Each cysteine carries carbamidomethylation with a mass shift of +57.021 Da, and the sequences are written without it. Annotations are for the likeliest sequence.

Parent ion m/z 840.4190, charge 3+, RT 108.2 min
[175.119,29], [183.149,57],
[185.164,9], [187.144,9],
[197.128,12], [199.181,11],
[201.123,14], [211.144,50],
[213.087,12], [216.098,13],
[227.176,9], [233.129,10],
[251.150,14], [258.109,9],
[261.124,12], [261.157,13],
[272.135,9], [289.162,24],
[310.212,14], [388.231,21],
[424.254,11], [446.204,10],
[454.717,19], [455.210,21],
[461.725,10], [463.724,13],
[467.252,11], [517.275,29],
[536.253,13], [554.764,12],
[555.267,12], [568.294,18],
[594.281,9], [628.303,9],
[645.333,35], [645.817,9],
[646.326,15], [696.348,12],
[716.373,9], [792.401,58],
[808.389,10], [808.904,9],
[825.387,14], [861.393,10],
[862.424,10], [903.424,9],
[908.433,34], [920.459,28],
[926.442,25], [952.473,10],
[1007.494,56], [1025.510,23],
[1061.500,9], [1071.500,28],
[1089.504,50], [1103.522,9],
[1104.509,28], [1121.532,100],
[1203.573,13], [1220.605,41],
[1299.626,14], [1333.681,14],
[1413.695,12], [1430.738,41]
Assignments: 1121.532 y9, 792.401 y6, 183.149 int PL-28, 1007.494 y8, 211.144 int PL, 1089.504 b9, 1220.605 y10, 1430.738 y12, 645.333 y5, 908.433 b8-18, 175.119 y1, 517.275 y4, 920.459 y7, 1104.509 y9-17, 1071.500 b9-18, 926.442 b8, 289.162 y2, 1025.510 b9-64, 388.231 y3, 455.210 b4, 454.717 b8-18(2+), 568.294 b5, 310.212 int PLV, 825.387 b7, 1333.681 y11, 251.150 b2, 1299.626 b11, 216.098 int SQ, 536.253 b9-18(2+), 463.724 b8(2+), 1203.573 y20(2+), 696.348 b6, 1413.695 y12-17, 261.124 int YP, 424.254 int PLVN, 233.129 int YP-28, 446.204 int GM(ox)IQ, 1103.522 y9-18, 272.135 y2-17, 628.303 y5-17, 903.424 y7-17, 258.109 int QE
Best match: LHGM(ox)IQETYPLVNSQFQEVNR
P(correct): 99%
Explained intensity: 82%
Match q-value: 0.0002
Taxon: Caenorhabditis elegans
Measured neutral mass: 2518.235 Da
Order not shown by the fragments: G3-M4

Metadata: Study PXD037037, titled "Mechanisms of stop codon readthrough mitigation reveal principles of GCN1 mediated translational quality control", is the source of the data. Organisms in this study: Caenorhabditis elegans and Homo sapiens. The sample was digested using trypsin. MS instrument: Q Exactive HF | fragmentation: HCD.